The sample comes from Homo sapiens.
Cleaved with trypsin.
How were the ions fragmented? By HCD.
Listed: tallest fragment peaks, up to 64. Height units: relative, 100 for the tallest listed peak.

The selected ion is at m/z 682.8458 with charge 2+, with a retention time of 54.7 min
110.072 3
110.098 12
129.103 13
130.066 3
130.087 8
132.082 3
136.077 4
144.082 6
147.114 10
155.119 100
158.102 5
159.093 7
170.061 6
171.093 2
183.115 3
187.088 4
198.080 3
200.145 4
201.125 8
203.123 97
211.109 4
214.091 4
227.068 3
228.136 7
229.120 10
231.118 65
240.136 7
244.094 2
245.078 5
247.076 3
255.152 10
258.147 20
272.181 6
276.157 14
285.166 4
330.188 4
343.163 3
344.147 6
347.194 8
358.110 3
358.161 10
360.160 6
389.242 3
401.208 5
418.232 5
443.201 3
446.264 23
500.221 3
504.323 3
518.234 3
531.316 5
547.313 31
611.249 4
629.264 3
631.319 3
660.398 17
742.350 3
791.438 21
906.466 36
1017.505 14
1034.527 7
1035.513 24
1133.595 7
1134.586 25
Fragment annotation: 147.114 y(1); 276.157 y(2); 389.242 y(3); 446.264 y(4); 547.313 y(5); 660.398 y(6); 791.438 y(7); 906.466 y(8); 1035.513 y(9); 1134.586 y(10); 231.118 b(2); 330.188 b(3); 129.103 y(1)-H2O; 130.087 y(1)-NH3; 258.147 y(2)-H2O; 1017.505 y(9)-H2O; 203.123 a(2); 201.125 int. VQ[Deamidated]-CO; 229.120 int. VQ[Deamidated]; 245.078 int. Q[Deamidated]D; 247.076 int. DM; 344.147 int. VQ[Deamidated]D; 360.160 int. MVQ[Deamidated]; 401.208 int. TGIE
Call: VMVQ[Deamidated]DMLTGIEK
Estimated confidence: 0.98
Modified residues: deamidation on Q4
Calculated mass: 1363.6727 Da
Share of listed intensity explained: 62%
Bond coverage: 10 of 11
Taxon: Homo sapiens